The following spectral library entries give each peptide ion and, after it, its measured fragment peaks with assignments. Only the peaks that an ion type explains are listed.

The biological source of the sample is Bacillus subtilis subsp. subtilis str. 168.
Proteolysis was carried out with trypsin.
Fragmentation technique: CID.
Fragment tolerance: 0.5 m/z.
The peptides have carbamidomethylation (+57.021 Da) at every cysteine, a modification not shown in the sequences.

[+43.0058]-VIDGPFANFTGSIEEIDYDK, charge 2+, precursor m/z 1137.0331
425.3 80 y3
540.4 145 y4
672.5 59 b6
715.5 51 a7
743.5 81 b7
782.5 57 y6
911.6 250 y7
923.6 149 y16++
952.0 191 y17++
1004.6 129 b9
1009.7 77 y18++
1024.7 29 y8
1057.1 170 y19-H2O++
1066.1 999 y19++
1093.8 74 y9-H2O
1105.8 142 b10
1150.6 35 y10-H2O
1168.7 235 y10
1249.7 63 b12
1251.8 86 y11-H2O
1269.8 65 y11
1416.9 165 y12
1512.8 48 y13-H2O
1530.9 207 y13
1602.0 129 y14
1734.0 181 b16
1846.1 53 y16
Confidence: strong, 90%